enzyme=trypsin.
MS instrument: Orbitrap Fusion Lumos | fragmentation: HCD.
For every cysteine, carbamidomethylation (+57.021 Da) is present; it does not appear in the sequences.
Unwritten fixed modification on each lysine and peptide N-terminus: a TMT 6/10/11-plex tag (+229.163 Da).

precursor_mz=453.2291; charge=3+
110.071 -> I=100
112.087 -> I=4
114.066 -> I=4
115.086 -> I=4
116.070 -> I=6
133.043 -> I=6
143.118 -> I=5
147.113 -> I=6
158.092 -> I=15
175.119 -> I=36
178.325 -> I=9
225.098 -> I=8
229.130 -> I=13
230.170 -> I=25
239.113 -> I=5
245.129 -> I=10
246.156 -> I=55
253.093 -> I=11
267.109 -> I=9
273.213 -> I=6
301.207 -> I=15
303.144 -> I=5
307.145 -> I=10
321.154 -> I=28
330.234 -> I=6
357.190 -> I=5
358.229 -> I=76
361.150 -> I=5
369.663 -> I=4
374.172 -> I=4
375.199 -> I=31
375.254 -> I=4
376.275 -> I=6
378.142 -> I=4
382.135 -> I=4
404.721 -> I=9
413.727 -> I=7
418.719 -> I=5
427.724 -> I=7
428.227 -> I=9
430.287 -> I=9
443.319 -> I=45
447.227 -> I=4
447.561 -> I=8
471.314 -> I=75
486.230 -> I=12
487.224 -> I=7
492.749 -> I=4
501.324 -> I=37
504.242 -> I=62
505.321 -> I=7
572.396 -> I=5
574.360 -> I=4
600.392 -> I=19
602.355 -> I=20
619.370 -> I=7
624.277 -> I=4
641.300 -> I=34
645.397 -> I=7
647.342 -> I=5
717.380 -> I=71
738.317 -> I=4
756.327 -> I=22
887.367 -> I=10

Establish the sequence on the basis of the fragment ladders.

At charge 3+, a precursor m/z of 453.2291 gives a neutral mass of 1356.665 Da.

For the y series, read from the C-terminus and start from water plus a proton (19.018):
y1 175.119: +156.101 = R
y2 246.156: +71.037 = A
y3 375.199: +129.043 = E
y4 504.242: +129.043 = E
y5 641.300: +137.058 = H
y6 756.327: +115.027 = D
y7 887.367: +131.040 = M
From the last y ion to the whole peptide (MH+): 470.31 = a gap (could be L/I + Q, after taking off the terminal +229.16, in either order)

From the N-terminus, the b series, with one proton (1.007) as its origin:
b1 301.207: +300.200 = A with the terminal +229.16
b2 358.229: +57.022 = G
b3 471.314: +113.085 = L/I
b4 602.355: +131.041 = M
b5 717.380: +115.025 = D

It matches AGIMDHEEAR, which is 1356.666 Da by calculation. The mass differences alone cannot distinguish L from I.

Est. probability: 0.99
Fragment annotation: 110.071 is immonium H; 112.087 is immonium R-NH3; 158.092 is y1-NH3; 175.119 is y1; 225.098 is internal-DH-CO; 229.130 is y2-NH3; 230.170 is cleaved tag; 239.113 is internal-HE-CO; 246.156 is y2; 253.093 is internal-DH; 267.109 is internal-HE; 273.213 is a1; 301.207 is b1; 321.154 is y5²⁺; 330.234 is a2; 357.190 is y3-H2O; 358.229 is b2; 369.663 is y6-H2O²⁺; 375.199 is y3; 382.135 is internal-DHE; 418.719 is b6-H2O²⁺; 427.724 is b6²⁺; 443.319 is a3; 447.227 is p-H2O³⁺; 471.314 is b3; 486.230 is y4-H2O; 504.242 is y4; 574.360 is a4; 602.355 is b4; 624.277 is y5-NH3; 641.300 is y5; 717.380 is b5; 738.317 is y6-H2O; 756.327 is y6; 887.367 is y7